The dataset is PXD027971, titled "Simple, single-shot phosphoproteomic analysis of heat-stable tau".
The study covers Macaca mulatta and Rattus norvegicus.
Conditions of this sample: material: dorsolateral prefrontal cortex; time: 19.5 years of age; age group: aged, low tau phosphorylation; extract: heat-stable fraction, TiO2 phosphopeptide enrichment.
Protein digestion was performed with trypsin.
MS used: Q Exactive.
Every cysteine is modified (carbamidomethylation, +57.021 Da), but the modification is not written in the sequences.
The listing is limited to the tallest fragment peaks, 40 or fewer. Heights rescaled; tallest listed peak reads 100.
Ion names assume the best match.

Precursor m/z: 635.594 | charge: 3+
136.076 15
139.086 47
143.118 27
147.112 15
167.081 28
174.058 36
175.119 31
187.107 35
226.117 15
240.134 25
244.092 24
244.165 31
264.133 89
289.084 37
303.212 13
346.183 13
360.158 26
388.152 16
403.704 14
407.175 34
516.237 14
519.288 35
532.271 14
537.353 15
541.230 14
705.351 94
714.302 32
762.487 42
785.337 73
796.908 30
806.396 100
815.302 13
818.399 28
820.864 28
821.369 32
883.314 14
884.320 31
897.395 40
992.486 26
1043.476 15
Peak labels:
175.12 → y_1
303.21 → y_2
519.29 → y_4
705.35 → y_6
806.40 → y_7
403.70 → y_7²⁺
820.86 → y_14²⁺
167.08 → b_2-H3PO4
264.13 → b_3-H3PO4
815.30 → b_7-H3PO4
821.37 → y_14²⁺ 13C
Rank 1: S(ph)PPCEDFSVTGESEKR
Confidence: very high
Modified residues: phosphorylation on S1; Matched intensity: 38%; Bonds covered: 6 of 15; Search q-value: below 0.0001; Residues the ladder does not order: S1-P2, P3-V9, G11-E12, S13-E14